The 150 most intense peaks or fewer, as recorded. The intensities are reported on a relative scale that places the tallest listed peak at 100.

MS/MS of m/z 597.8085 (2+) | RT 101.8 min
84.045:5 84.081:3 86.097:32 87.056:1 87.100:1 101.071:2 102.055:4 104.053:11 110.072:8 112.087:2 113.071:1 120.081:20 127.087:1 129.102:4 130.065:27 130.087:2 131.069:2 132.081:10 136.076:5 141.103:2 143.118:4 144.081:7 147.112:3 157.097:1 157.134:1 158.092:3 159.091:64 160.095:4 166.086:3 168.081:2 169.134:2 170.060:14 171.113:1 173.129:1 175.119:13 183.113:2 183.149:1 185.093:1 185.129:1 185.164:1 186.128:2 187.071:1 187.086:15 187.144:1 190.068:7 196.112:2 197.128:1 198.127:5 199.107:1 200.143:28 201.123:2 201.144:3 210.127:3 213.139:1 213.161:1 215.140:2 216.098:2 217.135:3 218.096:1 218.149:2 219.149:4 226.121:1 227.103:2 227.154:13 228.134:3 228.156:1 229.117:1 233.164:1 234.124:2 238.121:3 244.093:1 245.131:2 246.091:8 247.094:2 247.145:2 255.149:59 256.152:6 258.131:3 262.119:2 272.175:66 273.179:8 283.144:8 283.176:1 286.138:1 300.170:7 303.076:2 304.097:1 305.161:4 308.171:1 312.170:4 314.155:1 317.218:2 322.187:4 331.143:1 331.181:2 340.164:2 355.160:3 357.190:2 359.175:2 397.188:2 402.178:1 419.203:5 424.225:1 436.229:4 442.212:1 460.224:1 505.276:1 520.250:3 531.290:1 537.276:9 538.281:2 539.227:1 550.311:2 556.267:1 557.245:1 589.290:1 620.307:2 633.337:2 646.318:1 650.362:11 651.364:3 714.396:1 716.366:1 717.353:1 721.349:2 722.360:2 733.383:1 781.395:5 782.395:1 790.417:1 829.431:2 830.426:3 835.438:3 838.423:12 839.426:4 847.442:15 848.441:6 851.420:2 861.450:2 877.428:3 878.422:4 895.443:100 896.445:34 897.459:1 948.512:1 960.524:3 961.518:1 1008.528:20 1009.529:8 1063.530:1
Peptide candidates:
* WLGGMLTNFR [0.99]
Theoretical neutral mass: 1193.6015 Da
Mass error: +0.8 ppm
Stretches of unproven order: none
Assigned peaks: y8 (895.443), a2 (272.175), immonium W (159.091), y8 iso1 (896.445), immonium L/I (86.097), immonium F (120.081), y9 (1008.528), y1 (175.119), y7 (838.423), y5 (650.362), immonium M (104.053), y4 (537.276), internal GGM (246.091), y9 iso1 (1009.529), a2 iso1 (273.179), b2 (300.170), y3-NH3 (419.203), y6 (781.395), y2 (322.187), internal LG-CO (143.118), y8-NH3 (878.422), y3 (436.229), y2-NH3 (305.161), y7 iso1 (839.426), immonium W iso1 (160.095), y8-H2O (877.428), y4-NH3 (520.250), internal LGG (228.134), internal ML-CO (217.135), y1-NH3 (158.092), y5 iso1 (651.364), b3 (357.190), internal LGGM (359.175), internal LT (215.140), internal NF (262.119), internal ML (245.131), immonium R-NH3 (112.087), internal NF-CO (234.124), y5-NH3 (633.337), internal TN (216.098), y4 iso1 (538.281), internal GGM iso1 (247.094), internal LG (171.113), immonium L/I iso1 (87.100), internal MLTN (460.224), y6 iso1 (782.395), internal LT-H2O (197.128), parent-NH3^2 (589.290), immonium N (87.056), internal LT-CO (187.144)

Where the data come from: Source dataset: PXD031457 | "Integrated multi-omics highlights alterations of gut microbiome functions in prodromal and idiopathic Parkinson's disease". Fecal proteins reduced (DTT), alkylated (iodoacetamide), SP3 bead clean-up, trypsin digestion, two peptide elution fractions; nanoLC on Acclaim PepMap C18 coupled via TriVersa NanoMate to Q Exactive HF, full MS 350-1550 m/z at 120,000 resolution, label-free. Sample conditions: organism: human gut metagenome; material: feces. Digestion of the proteins employed trypsin. Mass spectrometer: Q Exactive HF.